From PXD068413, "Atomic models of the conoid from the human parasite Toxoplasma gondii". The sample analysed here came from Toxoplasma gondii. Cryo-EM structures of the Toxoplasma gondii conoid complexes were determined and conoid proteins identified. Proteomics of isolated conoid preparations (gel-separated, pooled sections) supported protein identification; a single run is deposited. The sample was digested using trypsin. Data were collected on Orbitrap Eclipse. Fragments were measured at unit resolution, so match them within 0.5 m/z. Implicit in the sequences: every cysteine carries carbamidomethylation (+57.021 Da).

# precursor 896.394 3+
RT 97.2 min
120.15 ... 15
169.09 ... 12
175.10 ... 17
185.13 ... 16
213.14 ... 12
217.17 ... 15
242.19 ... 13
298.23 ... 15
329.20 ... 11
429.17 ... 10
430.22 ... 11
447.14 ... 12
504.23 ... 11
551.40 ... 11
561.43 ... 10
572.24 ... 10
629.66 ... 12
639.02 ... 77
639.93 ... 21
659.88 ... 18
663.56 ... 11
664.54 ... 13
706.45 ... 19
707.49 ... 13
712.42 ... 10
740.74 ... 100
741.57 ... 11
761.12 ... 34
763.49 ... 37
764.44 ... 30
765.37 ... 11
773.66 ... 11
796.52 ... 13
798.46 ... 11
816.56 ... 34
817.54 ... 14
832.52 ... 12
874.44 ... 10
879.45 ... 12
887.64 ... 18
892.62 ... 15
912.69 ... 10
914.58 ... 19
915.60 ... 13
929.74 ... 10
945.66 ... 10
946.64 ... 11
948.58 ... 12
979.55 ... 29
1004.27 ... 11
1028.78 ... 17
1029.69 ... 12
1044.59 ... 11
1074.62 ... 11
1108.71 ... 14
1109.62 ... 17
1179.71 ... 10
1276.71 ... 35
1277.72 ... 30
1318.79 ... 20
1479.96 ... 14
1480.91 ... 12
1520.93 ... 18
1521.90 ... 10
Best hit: CFSSGGQGDSLAPFPAESEGPTFADR - 90%
Monoisotopic mass: 2686.1606 Da | Matched intensity: 37% | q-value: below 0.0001 | From protein: Spindle assembly abnormal protein 6 N-terminal domain-containing protein (TGME49_306430, S8F1W0) | Organism: Toxoplasma gondii | Observed mass: 2686.160 Da
Labelled peaks: Imm-F = 120.15; y(1) = 175.10; y(12)++ = 639.02; y(6) = 706.45; y(13)++ = 712.42; y(14)++ = 761.12; y(7) = 763.49; y(15)++ = 796.52; b(9)-NH3 = 879.45; y(17)-H2O++ = 887.64; y(8) = 892.62; y(9) = 979.55; y(10) = 1108.71; y(11) = 1179.71; y(12) = 1276.71; y(12) isotope = 1277.72; y(14) = 1520.93; y(14) isotope = 1521.90